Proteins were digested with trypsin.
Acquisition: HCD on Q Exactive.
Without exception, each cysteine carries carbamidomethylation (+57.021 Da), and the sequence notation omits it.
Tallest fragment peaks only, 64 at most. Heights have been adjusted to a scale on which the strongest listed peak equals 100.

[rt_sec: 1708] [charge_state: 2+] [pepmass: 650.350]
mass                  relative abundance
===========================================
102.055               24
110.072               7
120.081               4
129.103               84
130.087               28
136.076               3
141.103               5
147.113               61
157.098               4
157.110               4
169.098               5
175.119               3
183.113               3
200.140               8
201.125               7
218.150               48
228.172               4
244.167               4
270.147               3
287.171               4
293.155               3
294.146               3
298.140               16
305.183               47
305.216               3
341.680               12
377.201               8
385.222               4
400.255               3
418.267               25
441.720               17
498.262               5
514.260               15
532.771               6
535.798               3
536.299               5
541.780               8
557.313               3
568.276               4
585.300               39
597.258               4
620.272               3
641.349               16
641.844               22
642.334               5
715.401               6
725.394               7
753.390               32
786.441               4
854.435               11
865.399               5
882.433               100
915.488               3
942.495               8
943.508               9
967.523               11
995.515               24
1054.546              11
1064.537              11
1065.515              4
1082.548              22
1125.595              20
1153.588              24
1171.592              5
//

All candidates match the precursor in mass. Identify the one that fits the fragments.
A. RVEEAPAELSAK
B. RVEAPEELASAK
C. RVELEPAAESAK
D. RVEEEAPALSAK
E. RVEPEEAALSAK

Option A: RVEEAPAELSAK.

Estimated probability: 99%
Labelled peaks: 882.433 -> b8 | 129.103 -> y1-H2O | 147.113 -> y1 | 218.150 -> y2 | 305.183 -> y3 | 585.300 -> b5 | 753.390 -> b7 | 130.087 -> y1-NH3 | 418.267 -> y4 | 1153.588 -> b11 | 102.055 -> immonium E | 995.515 -> b9 | 1082.548 -> b10 | 1125.595 -> a11 | 441.720 -> b8++ | 641.349 -> precursor-H2O++ | 298.140 -> EAP internal | 514.260 -> b4 | 341.680 -> b6++ | 1064.537 -> b10-H2O | 854.435 -> a8 | 967.523 -> a9 | 200.140 -> y2-H2O | 377.201 -> b7++ | 541.780 -> b10++ | 725.394 -> a7 | 201.125 -> y2-NH3 | 532.771 -> b10-H2O++ | 715.401 -> y7 | 865.399 -> b8-NH3 | 169.098 -> AP internal | 498.262 -> b9++ | 141.103 -> AP-CO internal | 786.441 -> y8 | 1065.515 -> b10-NH3 | 385.222 -> b3 | 287.171 -> y3-H2O | 568.276 -> b5-NH3 | 915.488 -> y9 | 400.255 -> y4-H2O